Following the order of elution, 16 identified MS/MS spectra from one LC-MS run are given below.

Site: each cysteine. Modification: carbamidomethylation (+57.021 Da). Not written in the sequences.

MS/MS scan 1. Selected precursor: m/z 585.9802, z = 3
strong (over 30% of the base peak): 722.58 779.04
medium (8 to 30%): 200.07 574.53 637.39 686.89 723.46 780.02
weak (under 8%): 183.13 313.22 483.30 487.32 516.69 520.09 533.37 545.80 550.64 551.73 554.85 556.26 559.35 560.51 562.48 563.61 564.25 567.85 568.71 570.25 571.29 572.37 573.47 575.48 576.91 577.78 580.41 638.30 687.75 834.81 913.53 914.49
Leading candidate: AQIAVLQEQQDKQEK
Conf.: very likely, 90%
Precursor mass error: +1.4 ppm | Share of listed intensity explained: 61% | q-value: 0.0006
Annotation: 183.13 b2-NH3+ | 200.07 b2+ | 313.22 b3+ | 483.30 b5+ | 562.48 y14+++ | 637.39 y10++ | 686.89 y11++ | 722.58 y12++ | 779.04 y13++

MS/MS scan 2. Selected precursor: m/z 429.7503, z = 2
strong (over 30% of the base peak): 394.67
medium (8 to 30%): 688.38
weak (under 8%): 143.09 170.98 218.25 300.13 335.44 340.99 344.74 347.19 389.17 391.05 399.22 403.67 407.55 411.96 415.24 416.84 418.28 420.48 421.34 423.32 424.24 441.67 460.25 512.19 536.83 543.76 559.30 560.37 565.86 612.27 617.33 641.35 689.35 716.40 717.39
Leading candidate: GLEVIEAK
Conf.: near certain, 99%
Precursor mass error: +0.2 ppm | Share of listed intensity explained: 24% | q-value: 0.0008 | Species: Eubacterium limosum
Annotation: 143.09 a2+ | 170.98 b2+ | 300.13 b3+ | 344.74 y6++ | 347.19 y3+ | 399.22 b4+ | 460.25 y4+ | 559.30 y5+ | 560.37 y5+ 13C | 688.38 y6+ | 689.35 y6+ 13C

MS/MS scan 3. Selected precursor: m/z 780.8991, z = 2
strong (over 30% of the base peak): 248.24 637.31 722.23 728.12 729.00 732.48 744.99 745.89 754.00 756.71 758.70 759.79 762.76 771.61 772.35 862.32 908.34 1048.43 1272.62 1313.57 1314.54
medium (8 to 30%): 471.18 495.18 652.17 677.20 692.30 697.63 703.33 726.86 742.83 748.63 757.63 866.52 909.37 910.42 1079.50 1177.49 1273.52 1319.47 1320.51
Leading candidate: KIAAEWGIEEADTK
Conf.: near certain, 99%
Precursor mass error: +0.3 ppm | Share of listed intensity explained: 32% | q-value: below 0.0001
Annotation: 248.24 y2+ | 495.18 b5-H2O+ | 692.30 y6+ | 771.61 prec-H2O++ | 862.32 y8+ | 1048.43 y9+ | 1177.49 y10+ | 1313.57 b12+ | 1314.54 b12+ 13C | 1319.47 y12+

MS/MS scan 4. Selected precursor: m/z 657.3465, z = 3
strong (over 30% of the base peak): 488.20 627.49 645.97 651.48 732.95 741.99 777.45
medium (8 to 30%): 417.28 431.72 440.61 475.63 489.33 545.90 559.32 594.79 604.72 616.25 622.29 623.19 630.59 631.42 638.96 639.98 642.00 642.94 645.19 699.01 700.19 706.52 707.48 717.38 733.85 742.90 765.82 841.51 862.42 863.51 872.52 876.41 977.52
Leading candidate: GGIAQSGVHAVIYGTAAQNR
Conf.: very likely, 90%
Precursor mass error: +2.4 ppm | Share of listed intensity explained: 46% | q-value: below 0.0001 | Species: Eubacterium limosum
Annotation: 417.28 y3+ | 488.20 y4+ | 545.90 b12++ | 559.32 y5+ | 627.49 b13++ | 706.52 b15++ | 717.38 y7+ | 732.95 b16-H2O++ | 741.99 b16++ | 777.45 b17++ | 841.51 b18++ | 862.42 y8-H2O+ | 977.52 b11+

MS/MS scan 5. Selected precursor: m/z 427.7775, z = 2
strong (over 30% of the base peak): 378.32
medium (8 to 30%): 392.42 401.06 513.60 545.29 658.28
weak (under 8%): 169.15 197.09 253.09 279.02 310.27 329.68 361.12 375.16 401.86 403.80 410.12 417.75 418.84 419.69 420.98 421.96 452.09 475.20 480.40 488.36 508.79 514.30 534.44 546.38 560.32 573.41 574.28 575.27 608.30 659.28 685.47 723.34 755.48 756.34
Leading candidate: VPLGITVR
Conf.: near certain, 99%
Precursor mass error: +2.2 ppm | Share of listed intensity explained: 55% | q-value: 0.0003
Annotation: 169.15 a2+ | 197.09 b2+ | 310.27 b3+ | 375.16 y3+ | 378.32 y7++ | 480.40 b5+ | 488.36 y4+ | 545.29 y5+ | 546.38 y5+ 13C | 658.28 y6+ | 659.28 y6+ 13C | 755.48 y7+

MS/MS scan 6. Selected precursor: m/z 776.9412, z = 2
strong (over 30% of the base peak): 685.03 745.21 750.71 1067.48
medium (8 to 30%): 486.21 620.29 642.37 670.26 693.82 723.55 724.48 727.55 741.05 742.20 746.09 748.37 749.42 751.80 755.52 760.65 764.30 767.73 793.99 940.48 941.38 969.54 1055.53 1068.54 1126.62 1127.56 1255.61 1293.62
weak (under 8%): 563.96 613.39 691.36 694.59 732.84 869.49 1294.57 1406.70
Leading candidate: ALLEADANLRPELK
Conf.: near certain, 99%
Precursor mass error: +3.7 ppm | Share of listed intensity explained: 41% | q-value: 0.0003 | Species: Eubacterium limosum
Annotation: 486.21 y4+ | 563.96 y10++ | 613.39 b6+ | 642.37 y5+ | 685.03 y12++ | 755.52 y6+ | 767.73 prec-H2O++ | 869.49 y7+ | 940.48 y8+ | 941.38 y8+ 13C | 1055.53 y9+ | 1067.48 b10+ | 1068.54 b10+ 13C | 1126.62 y10+ | 1127.56 y10+ 13C | 1255.61 y11+ | 1293.62 b12+ | 1294.57 b12+ 13C | 1406.70 b13+

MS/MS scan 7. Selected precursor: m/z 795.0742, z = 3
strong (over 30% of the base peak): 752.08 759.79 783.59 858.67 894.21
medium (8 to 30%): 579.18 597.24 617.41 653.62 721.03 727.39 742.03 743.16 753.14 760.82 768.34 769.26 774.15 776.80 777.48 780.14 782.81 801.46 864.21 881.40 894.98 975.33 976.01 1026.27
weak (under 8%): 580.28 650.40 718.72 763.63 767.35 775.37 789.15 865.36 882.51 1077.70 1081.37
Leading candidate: GFQTYANVPATRPESFLTVER
Conf.: very likely, 90%
Precursor mass error: +1.7 ppm | Share of listed intensity explained: 53% | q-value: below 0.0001 | Species: Eubacterium limosum
Annotation: 579.18 b5-H2O+ | 597.24 b5+ | 617.41 y5+ or y10++ | 650.40 b6-H2O+ | 727.39 y19+++ | 752.08 y13++ | 789.15 prec-H2O+++ | 801.46 y14++ or b15-H2O++ | 858.67 y15++ | 881.40 b8+ | 882.51 b8+ 13C | 894.21 y16++ | 1026.27 y18++ | 1077.70 y9+

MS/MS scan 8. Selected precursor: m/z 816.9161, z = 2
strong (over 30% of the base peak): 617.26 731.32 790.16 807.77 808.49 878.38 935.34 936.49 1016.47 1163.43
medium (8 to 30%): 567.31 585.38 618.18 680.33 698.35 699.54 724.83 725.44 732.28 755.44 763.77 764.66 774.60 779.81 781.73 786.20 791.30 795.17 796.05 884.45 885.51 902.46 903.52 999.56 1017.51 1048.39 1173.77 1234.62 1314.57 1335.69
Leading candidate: AILTADLGFNPSNDGK
Conf.: near certain, 99%
Precursor mass error: +1.3 ppm | Share of listed intensity explained: 72% | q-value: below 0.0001 | Species: Eubacterium limosum
Annotation: 567.31 b6-H2O+ | 585.38 b6+ | 617.26 y6+ | 618.18 y6+ 13C | 680.33 b7-H2O+ | 698.35 b7+ | 699.54 b7+ 13C | 724.83 y14++ | 731.32 y7+ | 732.28 y7+ 13C | 755.44 b8+ | 807.77 prec-H2O++ | 878.38 y8+ | 884.45 b9-H2O+ | 902.46 b9+ | 903.52 b9+ 13C | 935.34 y9+ | 936.49 y9+ 13C | 1016.47 b10+ | 1017.51 b10+ 13C | 1048.39 y10+ | 1163.43 y11+ | 1234.62 y12+ | 1314.57 b13+ | 1335.69 y13+

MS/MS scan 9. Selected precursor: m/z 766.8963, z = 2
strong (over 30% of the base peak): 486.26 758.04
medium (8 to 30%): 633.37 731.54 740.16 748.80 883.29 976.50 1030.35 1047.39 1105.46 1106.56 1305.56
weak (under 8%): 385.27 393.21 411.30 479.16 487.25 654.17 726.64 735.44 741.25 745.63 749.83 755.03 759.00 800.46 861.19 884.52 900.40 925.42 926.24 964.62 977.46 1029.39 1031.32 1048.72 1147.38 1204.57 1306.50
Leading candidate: QVTVEDDLFPIEK
Conf.: near certain, 99%
Precursor mass error: +0.7 ppm | Share of listed intensity explained: 72% | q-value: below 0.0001
Annotation: 411.30 b4-NH3+ | 486.26 y4+ | 487.25 y4+ 13C | 633.37 y5+ | 654.17 b6-H2O+ | 758.04 prec-H2O++ | 883.29 b8-NH3+ | 900.40 b8+ | 976.50 y8+ | 977.46 y8+ 13C | 1029.39 b9-H2O+ | 1030.35 b9-NH3+ | 1031.32 b9-NH3+ 13C | 1047.39 b9+ | 1105.46 y9+ | 1106.56 y9+ 13C | 1204.57 y10+ | 1305.56 y11+ | 1306.50 y11+ 13C

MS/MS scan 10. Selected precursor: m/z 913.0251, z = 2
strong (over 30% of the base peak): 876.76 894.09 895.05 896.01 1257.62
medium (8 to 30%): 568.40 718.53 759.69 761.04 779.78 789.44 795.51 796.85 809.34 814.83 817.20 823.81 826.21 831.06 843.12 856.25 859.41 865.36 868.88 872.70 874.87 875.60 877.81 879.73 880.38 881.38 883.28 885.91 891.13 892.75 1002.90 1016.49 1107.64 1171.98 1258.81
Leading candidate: LAGGVAVIQVGAATEVELK
Conf.: very likely, 90%
Precursor mass error: -0.0 ppm | Share of listed intensity explained: 18% | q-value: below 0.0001
Annotation: 568.40 b7+ | 789.44 y7+ | 809.34 b9+ | 1016.49 y10+ | 1107.64 b13+ | 1257.62 y12+ | 1258.81 y12+ 13C

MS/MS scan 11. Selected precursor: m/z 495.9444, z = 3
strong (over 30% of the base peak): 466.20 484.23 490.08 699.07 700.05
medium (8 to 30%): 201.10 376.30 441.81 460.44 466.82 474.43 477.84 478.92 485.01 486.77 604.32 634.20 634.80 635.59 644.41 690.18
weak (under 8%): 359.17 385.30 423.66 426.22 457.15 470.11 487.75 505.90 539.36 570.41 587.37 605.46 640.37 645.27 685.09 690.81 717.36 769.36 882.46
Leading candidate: VVNILTELKEQEA
Conf.: near certain, 99%
Precursor mass error: +1.8 ppm | Share of listed intensity explained: 55% | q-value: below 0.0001
Annotation: 201.10 y2-H2O+ | 359.17 y6++ | 376.30 b7-H2O++ | 385.30 b7++ | 423.66 y7++ | 426.22 b4+ | 441.81 b8++ | 474.43 y8++ | 490.08 prec-H2O+++ | 505.90 b9++ | 539.36 b5+ | 570.41 b10++ | 604.32 y5+ | 605.46 y5+ 13C | 634.20 b11++ | 640.37 b6+ | 644.41 y11++ | 690.18 b12-H2O++ | 699.07 b12++ | 717.36 y6+ | 769.36 b7+ | 882.46 b8+

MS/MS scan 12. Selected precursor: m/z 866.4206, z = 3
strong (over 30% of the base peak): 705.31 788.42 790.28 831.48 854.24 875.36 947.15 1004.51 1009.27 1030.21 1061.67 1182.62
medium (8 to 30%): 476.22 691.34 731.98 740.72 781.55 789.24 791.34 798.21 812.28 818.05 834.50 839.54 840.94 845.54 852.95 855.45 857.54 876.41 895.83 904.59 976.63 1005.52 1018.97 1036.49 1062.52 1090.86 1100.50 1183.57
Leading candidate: EAAQYQVDMTQNTIEGIQTEISK
Conf.: very likely, 90%
Precursor mass error: +2.8 ppm | Share of listed intensity explained: 57% | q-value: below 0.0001
Annotation: 476.22 y4+ | 691.34 b6+ | 705.31 y6+ | 731.98 b13-H2O++ | 740.72 b13++ | 781.55 y14++ | 788.42 b14-H2O++ | 790.28 b7+ | 791.34 b7+ 13C | 852.95 b15-H2O++ | 875.36 y8+ | 876.41 y8+ 13C | 904.59 y16++ | 947.15 b17++ | 1004.51 y9+ | 1005.52 y9+ 13C | 1036.49 b9+ | 1061.67 b19++ | 1100.50 y10-NH3+ | 1182.62 b21++

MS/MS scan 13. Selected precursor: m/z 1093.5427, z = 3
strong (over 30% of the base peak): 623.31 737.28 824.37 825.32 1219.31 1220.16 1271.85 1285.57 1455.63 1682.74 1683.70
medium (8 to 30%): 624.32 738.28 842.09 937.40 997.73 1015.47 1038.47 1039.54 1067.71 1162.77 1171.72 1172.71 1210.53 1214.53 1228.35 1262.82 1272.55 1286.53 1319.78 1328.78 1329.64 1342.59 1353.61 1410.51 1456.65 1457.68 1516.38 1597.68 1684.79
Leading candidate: IAEMIQTNLAEAGIQVSVDEQTISNPDYTK
Conf.: very likely, 90%
Precursor mass error: +1.2 ppm | Share of listed intensity explained: 84% | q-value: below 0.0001 | Species: Eubacterium limosum
Annotation: 623.31 y5+ | 624.32 y5+ 13C | 737.28 y6+ | 738.28 y6+ 13C | 824.37 y7+ | 825.32 y7+ 13C | 842.09 b16++ | 937.40 y8+ | 997.73 y18++ | 1038.47 y9+ | 1039.54 y9+ 13C | 1162.77 b22-H2O++ | 1171.72 b22++ | 1214.53 b11+ | 1219.31 b23-H2O++ | 1228.35 b23++ | 1262.82 b24-H2O++ | 1271.85 b24++ | 1285.57 b12+ | 1286.53 b12+ 13C | 1319.78 b25-H2O++ | 1328.78 b25++ | 1342.59 b13+ | 1410.51 y12+ | 1455.63 b14+ | 1456.65 b14+ 13C | 1516.38 b28++ | 1682.74 b16+ | 1683.70 b16+ 13C

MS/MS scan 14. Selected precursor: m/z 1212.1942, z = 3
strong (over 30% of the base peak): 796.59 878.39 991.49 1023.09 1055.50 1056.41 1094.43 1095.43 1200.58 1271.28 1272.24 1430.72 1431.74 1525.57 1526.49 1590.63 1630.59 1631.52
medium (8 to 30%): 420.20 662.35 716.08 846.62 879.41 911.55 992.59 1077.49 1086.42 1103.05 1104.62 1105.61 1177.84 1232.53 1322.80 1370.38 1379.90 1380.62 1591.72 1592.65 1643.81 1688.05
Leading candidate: YVINTDECVDCGVCEETCPTGAIISELEASSR
Conf.: very likely, 90%
Precursor mass error: +0.8 ppm | Share of listed intensity explained: 70% | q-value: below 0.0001 | Species: Eubacterium limosum
Annotation: 420.20 y4+ | 662.35 y6+ | 716.08 y14++ | 846.62 y16++ | 878.39 y8+ | 879.41 y8+ 13C | 991.49 y9+ | 992.59 y9+ 13C | 1023.09 b17++ | 1055.50 y19++ | 1077.49 b9-NH3+ | 1094.43 b9+ | 1103.05 b18++ | 1104.62 y10+ | 1105.61 y10+ 13C | 1232.53 y12+ | 1271.28 y23++ | 1322.80 b23++ | 1430.72 y14+ | 1431.74 y14+ 13C | 1525.57 b13+ | 1526.49 b13+ 13C | 1590.63 y15+ | 1591.72 y15+ 13C | 1630.59 y29++ | 1643.81 b29++

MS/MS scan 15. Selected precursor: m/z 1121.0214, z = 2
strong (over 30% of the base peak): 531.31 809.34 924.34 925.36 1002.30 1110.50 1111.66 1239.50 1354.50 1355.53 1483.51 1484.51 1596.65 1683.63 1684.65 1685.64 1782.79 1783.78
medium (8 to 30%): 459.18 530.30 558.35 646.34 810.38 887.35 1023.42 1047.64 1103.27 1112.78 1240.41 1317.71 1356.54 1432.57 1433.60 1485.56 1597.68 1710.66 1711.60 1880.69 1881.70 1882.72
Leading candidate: FPDVVSLEDESVDYDAVWR
Conf.: near certain, 99%
Precursor mass error: +0.4 ppm | Share of listed intensity explained: 92% | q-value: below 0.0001
Annotation: 459.18 b4+ | 530.30 a5+ | 531.31 y4+ | 558.35 b5+ | 646.34 y5+ | 809.34 y6+ | 810.38 y6+ 13C | 887.35 b8+ | 924.34 y7+ | 925.36 y7+ 13C | 1002.30 b9+ | 1023.42 y8+ | 1047.64 y18++ | 1110.50 y9+ | 1111.66 prec-H2O++ | 1239.50 y10+ | 1240.41 y10+ 13C | 1317.71 b12+ | 1354.50 y11+ | 1355.53 y11+ 13C | 1432.57 b13+ | 1433.60 b13+ 13C | 1483.51 y12+ | 1484.51 y12+ 13C | 1596.65 y13+ | 1597.68 y13+ 13C | 1683.63 y14+ | 1684.65 y14+ 13C | 1710.66 b15+ | 1711.60 b15+ 13C | 1782.79 y15+ | 1783.78 y15+ 13C | 1880.69 b17+ | 1881.70 y16+ | 1882.72 y16+ 13C

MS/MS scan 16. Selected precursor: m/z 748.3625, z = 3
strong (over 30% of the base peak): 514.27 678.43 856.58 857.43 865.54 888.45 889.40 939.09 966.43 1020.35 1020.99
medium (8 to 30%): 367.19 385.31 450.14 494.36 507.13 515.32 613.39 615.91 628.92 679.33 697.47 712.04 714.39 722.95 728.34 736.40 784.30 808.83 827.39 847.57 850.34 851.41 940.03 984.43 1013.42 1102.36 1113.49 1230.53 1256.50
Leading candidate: EPGALGDPLYQDVCTIFYGK
Conf.: very likely, 90%
Precursor mass error: +1.8 ppm | Share of listed intensity explained: 68% | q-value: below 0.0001 | Species: Eubacterium limosum
Annotation: 367.19 y3+ | 450.14 b5-H2O+ | 494.36 y8++ | 507.13 b10++ or b6-H2O+ | 514.27 y4+ | 515.32 y4+ 13C | 615.91 y10++ | 628.92 b12++ | 678.43 b13++ | 697.47 y11++ | 728.34 y6+ | 808.83 b15++ | 850.34 b9+ | 851.41 b9+ 13C | 856.58 b16-H2O++ | 865.54 b16++ | 888.45 y7+ or y15++ | 939.09 b17++ | 1013.42 b10+ | 1020.35 b18++ | 1102.36 y9+ | 1230.53 y10+ | 1256.50 b12+

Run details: organism=Eubacterium limosum. Sample details: strain: ATCC 8486; genome: CP019962.1; material: cells; treatment: gamma-butyrobetaine as growth substrate; dose: 50 mM; medium: defined anaerobic low salt medium. Proteins were proteolysed with trypsin. Acquired on Orbitrap Fusion. MS2 resolution: low (0.5 m/z tolerance).